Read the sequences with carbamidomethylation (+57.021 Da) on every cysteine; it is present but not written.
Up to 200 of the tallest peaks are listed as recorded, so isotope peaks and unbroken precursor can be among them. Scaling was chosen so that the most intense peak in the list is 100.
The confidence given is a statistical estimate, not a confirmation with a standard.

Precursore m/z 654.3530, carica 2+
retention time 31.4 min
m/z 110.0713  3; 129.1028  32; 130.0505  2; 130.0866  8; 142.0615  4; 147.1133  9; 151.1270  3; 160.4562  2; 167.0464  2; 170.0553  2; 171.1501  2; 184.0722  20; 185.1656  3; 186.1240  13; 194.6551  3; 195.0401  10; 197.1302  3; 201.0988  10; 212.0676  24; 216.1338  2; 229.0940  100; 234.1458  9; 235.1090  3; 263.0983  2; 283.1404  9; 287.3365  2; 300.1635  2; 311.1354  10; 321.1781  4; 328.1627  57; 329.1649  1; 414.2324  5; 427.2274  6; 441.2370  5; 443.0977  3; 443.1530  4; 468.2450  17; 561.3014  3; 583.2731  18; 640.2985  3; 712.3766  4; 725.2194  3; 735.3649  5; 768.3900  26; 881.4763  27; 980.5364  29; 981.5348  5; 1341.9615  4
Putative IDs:
#1 NNVVLGKDFSSK [99%]
Theoretical neutral mass: 1306.6881 Da; Precursor error: +2.5 ppm; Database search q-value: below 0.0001; Order taken from the database: G6-K7
Annotation: 129.1028 (y1-H2O+) | 130.0866 (y1-NH3+) | 147.1133 (y1+) | 186.1240 (internal-GK) | 201.0988 (a2+) | 212.0676 (b2-NH3+) | 216.1338 (y2-H2O+) | 229.0940 (b2+) | 234.1458 (y2+) | 235.1090 (internal-FS) | 300.1635 (a3+) | 311.1354 (b3-NH3+) | 321.1781 (y3+) | 328.1627 (b3+) | 329.1649 (b3+ iso1) | 414.2324 (internal-LGKD) | 427.2274 (b4+) | 441.2370 (y8++) | 468.2450 (y4+) | 583.2731 (y5+) | 768.3900 (y7+) | 881.4763 (y8+) | 980.5364 (y9+) | 981.5348 (y9+ iso1)

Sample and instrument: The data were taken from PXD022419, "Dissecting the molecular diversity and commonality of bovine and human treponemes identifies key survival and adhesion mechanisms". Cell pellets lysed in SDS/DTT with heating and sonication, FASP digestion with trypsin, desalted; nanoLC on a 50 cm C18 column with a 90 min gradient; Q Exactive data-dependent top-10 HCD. The sample was digested using trypsin. Instrument | Q Exactive.